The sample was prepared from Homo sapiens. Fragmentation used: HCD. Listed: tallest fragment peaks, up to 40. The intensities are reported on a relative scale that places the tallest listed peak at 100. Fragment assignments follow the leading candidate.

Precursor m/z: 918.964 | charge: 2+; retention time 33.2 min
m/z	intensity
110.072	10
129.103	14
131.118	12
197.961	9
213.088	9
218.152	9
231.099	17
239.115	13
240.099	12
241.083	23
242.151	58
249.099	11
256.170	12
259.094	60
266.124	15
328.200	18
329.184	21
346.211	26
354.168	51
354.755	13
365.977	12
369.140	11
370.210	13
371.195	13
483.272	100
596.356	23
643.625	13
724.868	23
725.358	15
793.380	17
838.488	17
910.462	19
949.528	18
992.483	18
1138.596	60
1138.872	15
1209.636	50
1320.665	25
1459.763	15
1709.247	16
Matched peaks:
218.15  y2
346.21  y3
483.27  y4
596.36  y5
838.49  y7
1138.60  y10
1209.64  y11
259.09  b2
129.10  y1-H2O
328.20  y3-H2O
329.18  y3-NH3
949.53  y8-NH3
1320.67  y12-NH3
724.87  y13-NH3(2+)
241.08  b2-H2O
354.17  b3-H2O
231.10  a2
242.15  LQ internal
370.21  LQQ internal
371.20  ELQ internal
110.07  imm H
Call: EELQQAGDQELLHQAK
Conf.: very high, 99%
PTMs: none | Share of listed intensity explained: 72% | Cleavages seen: 8 of 15 | Taxon: Homo sapiens | Observed mass: 1835.913 Da | Order taken from the database: L3-Q5, G7-Q9, E10-L11, A15-K16